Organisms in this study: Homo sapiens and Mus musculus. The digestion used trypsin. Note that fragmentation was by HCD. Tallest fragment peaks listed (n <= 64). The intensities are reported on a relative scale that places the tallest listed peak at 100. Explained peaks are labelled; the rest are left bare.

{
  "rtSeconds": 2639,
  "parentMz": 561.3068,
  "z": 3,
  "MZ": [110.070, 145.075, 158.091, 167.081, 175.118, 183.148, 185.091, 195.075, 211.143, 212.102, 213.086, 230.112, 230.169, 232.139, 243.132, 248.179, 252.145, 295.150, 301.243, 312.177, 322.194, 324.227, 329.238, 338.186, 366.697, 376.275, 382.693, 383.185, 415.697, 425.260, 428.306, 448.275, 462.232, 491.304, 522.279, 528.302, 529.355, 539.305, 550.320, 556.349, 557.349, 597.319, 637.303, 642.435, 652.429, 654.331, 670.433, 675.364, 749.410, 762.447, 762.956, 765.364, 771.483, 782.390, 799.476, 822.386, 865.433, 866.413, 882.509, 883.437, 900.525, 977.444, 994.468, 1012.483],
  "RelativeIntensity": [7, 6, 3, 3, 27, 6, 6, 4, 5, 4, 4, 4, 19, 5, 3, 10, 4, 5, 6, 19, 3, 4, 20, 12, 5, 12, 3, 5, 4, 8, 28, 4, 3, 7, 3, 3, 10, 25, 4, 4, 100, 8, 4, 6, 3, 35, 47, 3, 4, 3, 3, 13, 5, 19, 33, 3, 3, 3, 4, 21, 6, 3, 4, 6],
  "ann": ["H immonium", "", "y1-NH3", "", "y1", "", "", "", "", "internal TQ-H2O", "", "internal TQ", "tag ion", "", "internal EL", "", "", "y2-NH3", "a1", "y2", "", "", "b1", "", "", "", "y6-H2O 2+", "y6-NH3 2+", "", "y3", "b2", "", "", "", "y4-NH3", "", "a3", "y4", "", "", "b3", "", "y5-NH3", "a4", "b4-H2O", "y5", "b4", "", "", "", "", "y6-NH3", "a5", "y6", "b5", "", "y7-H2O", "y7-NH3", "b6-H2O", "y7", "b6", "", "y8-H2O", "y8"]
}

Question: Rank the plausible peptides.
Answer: (tmt)-VVELETQDNIHR
Reliability: near certain, 99%

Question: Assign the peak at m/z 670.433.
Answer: For m/z 670.433, the assignment is b4: the first 4 residues (VVEL), charge 1+.